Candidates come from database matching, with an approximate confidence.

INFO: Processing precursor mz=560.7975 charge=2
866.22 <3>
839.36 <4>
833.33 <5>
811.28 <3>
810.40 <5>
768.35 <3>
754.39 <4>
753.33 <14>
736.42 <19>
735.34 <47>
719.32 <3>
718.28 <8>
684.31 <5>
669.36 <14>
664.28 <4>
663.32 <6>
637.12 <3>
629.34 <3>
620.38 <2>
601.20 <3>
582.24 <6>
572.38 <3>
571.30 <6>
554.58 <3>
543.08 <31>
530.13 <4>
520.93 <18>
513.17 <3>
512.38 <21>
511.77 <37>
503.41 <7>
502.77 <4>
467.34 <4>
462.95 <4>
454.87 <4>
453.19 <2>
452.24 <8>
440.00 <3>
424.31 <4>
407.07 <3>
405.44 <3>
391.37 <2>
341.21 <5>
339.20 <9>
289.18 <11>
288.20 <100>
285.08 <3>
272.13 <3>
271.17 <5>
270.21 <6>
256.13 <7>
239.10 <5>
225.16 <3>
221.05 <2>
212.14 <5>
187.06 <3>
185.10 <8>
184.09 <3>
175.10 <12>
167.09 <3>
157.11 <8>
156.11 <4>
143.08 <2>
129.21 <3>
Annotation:
y_1-H2O	157.11
y_1	175.10
y_2	288.20
b_3-H3PO4	339.20
b_4-H3PO4	452.24
b_4-H3PO4 isotope	453.19
prec-H3PO4++	511.77
y_5	571.30
y_5 isotope	572.38
b_6-H3PO4	620.38
b_5-H2O	629.34
y_6	684.31
b_6	718.28
b_6 isotope	719.32
b_7-H3PO4	735.34
b_7-H3PO4 isotope	736.42
y_7-H3PO4	753.33
y_7-H3PO4 isotope	754.39
Rank 1: RLS(+79.97)LPADIR
Probability correct: 90%
Next best: RPGDLIT(+79.97)LR (5%)
Modifications: phosphorylation on S3
Formula: C45H82N15O16P
Theoretical neutral mass: 1119.5802 Da
Mass error: +0.3 ppm
Share of listed intensity explained: 53%
Order taken from the database: R1-S3, P5-A6

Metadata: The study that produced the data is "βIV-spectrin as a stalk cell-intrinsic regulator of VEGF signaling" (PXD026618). Organism(s): Mus musculus. Sample details: material: endothelial cells; extract: phosphopeptide enrichment, Fe-NTA. Mass spectrometer used: Orbitrap Fusion Lumos. Fragment masses are of low resolution, good to about 0.5 m/z.